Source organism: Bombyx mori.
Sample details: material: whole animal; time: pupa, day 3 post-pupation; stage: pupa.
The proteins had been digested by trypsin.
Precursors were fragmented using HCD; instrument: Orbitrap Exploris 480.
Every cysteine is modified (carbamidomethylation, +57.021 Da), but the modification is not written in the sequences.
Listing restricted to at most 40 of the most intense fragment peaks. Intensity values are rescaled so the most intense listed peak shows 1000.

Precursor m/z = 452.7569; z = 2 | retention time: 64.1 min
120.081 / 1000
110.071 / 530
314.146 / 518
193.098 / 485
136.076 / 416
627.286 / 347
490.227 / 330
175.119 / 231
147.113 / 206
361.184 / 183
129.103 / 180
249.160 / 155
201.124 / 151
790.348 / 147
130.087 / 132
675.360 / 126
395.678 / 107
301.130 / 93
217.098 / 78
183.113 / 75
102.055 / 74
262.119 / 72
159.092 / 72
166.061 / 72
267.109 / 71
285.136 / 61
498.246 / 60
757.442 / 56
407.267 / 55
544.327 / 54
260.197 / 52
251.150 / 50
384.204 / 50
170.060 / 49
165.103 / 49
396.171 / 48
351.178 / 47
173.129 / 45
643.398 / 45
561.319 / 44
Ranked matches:
1. FNVHFLK (confidence 0.99)
PTMs: none
Elemental formula: C45H65N11O9
Precursor neutral mass: 903.499 Da
Order not shown by the fragments: none
Peak assignments:
120.081 / 1000 <F immonium>
110.071 / 530 <H immonium>
314.146 / 518 <?>
193.098 / 485 <?>
136.076 / 416 <?>
627.286 / 347 <?>
490.227 / 330 <?>
175.119 / 231 <?>
147.113 / 206 <y(1)>
361.184 / 183 <b(3)>
129.103 / 180 <y(1)-H2O>
249.160 / 155 <?>
201.124 / 151 <?>
790.348 / 147 <?>
130.087 / 132 <y(1)-NH3>
675.360 / 126 <?>
395.678 / 107 <?>
301.130 / 93 <?>
217.098 / 78 <?>
183.113 / 75 <?>
102.055 / 74 <?>
262.119 / 72 <b(2)>
159.092 / 72 <?>
166.061 / 72 <?>
267.109 / 71 <?>
285.136 / 61 <?>
498.246 / 60 <b(4)>
757.442 / 56 <y(6)>
407.267 / 55 <y(3)>
544.327 / 54 <y(4)>
260.197 / 52 <y(2)>
251.150 / 50 <?>
384.204 / 50 <int(VHF)>
170.060 / 49 <?>
165.103 / 49 <?>
396.171 / 48 <?>
351.178 / 47 <int(NVH)>
173.129 / 45 <?>
643.398 / 45 <y(5)>
561.319 / 44 <?>